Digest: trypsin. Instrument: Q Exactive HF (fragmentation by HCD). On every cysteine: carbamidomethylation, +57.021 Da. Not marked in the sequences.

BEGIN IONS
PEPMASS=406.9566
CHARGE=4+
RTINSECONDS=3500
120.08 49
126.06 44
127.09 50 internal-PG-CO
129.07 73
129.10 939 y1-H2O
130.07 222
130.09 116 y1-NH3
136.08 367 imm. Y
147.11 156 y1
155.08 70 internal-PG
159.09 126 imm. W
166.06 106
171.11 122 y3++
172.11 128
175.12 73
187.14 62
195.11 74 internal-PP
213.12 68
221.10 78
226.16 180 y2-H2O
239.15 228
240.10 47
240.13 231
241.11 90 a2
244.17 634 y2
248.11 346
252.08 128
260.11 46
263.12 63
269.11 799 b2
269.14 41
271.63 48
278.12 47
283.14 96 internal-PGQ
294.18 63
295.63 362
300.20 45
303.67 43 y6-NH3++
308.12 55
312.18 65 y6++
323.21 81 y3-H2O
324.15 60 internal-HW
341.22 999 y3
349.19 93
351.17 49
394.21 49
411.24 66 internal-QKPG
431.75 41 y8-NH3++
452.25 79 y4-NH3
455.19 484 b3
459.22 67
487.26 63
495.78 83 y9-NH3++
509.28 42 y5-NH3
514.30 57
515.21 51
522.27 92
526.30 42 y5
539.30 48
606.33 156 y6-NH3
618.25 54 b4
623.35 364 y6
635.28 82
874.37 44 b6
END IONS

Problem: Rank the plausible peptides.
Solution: MHWYQQKPGQPPK
Confidence: 99%